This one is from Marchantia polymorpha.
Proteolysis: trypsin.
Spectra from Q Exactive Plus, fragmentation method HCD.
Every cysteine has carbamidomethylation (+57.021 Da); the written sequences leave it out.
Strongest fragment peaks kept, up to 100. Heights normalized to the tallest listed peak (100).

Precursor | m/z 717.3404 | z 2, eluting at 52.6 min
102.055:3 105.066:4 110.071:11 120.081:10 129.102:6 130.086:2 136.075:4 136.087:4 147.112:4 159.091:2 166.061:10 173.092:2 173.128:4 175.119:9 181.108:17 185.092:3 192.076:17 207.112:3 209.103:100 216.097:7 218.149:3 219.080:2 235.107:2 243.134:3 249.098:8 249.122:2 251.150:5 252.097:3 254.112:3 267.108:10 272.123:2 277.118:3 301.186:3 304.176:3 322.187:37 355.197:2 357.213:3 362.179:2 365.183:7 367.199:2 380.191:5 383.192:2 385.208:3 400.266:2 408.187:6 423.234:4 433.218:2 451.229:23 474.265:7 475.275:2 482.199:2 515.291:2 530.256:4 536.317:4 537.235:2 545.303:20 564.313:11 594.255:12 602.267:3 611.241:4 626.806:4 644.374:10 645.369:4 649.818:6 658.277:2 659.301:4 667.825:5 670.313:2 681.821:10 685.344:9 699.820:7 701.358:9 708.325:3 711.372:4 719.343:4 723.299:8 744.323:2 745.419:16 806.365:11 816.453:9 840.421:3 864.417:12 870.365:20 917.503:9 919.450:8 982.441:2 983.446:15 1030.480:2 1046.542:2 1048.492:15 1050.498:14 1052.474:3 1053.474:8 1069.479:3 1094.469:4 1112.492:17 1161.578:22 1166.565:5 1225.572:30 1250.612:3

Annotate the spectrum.
147.11  y1
218.15  y2
365.18  y3
537.24  y5
594.26  y6
723.30  y7
870.37  y8
983.45  y9
1112.49  y10
1225.57  y11
681.82  y12(2+)
209.10  b2
322.19  b3
451.23  b4
564.31  b5
711.37  b6
840.42  b7
129.10  y1-H2O
130.09  y1-NH3
301.19  y3-CH4SO
530.26  y6-CH4SO
659.30  y7-CH4SO
806.37  y8-CH4SO
919.45  y9-CH4SO
1048.49  y10-CH4SO
1094.47  y10-H2O
1161.58  y11-CH4SO
649.82  y12-CH4SO(2+)
304.18  b3-H2O
433.22  b4-H2O
181.11  a2
423.23  a4
536.32  a5
685.34  precursor-CH4SO(2+)
708.33  precursor-H2O(2+)
219.08  internal M[+15.9949]A
243.13  internal LE
249.12  internal FE-CO
251.15  internal HL
277.12  internal FE
362.18  internal HLE-H2O
380.19  internal HLE
102.06  imm E
110.07  imm H
120.08  imm F

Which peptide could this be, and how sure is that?
AHLEIFEGGDM[+15.9949]AK
Confidence: almost certain